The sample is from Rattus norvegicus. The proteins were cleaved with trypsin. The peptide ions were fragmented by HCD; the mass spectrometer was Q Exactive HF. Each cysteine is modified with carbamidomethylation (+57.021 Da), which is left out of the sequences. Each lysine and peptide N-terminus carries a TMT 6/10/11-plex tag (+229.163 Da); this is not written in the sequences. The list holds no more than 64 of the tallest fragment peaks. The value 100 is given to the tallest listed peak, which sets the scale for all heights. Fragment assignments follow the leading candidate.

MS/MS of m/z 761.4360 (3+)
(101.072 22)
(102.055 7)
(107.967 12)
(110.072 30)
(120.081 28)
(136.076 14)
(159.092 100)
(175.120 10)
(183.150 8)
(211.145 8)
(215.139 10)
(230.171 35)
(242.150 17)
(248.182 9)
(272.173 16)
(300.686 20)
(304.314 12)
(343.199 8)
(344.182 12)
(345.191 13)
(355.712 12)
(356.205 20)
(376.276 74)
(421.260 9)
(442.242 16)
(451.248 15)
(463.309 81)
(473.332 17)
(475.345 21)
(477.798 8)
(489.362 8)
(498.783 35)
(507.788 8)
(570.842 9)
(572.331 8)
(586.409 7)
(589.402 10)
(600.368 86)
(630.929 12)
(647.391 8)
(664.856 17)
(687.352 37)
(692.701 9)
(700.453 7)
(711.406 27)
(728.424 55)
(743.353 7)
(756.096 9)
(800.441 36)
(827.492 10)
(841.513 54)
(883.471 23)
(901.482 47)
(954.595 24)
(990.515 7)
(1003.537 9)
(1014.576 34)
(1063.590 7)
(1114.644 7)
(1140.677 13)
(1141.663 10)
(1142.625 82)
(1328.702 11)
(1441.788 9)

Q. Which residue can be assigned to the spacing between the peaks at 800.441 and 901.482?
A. The two peaks differ by 101.041; this matches threonine (T), residue mass 101.048.

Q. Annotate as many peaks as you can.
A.
y1+ 376.276
y2+ 463.309
y3+ 600.368
y3++ 300.686
y4+ 728.424
y5+ 841.513
y5++ 421.260
y6+ 954.595
y6++ 477.798
y7+ 1140.677
y7++ 570.842
b1+ 345.191
b3+ 572.331
b4+ 687.352
b5+ 800.441
b6+ 901.482
b7+ 1014.576
b8+ 1142.625
b9+ 1328.702
b10+ 1441.788
y4-NH3+ 711.406
y4-H2O++ 355.712
y4-NH3++ 356.205
b6-H2O+ 883.471
int. IT 215.139
int. LQ 242.150
int. TLQ 343.199
immonium Q 101.072
immonium H 110.072
immonium W 159.092
whole tag 230.171

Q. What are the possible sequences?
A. {"DNIDITLQWLIQHSK": "99%"}

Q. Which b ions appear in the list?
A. b1, b3, b4, b5, b6, b7, b8, b9 and b10.

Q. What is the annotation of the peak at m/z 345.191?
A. Identity of m/z 345.191: b1+ - the first residue (D), charge 1+.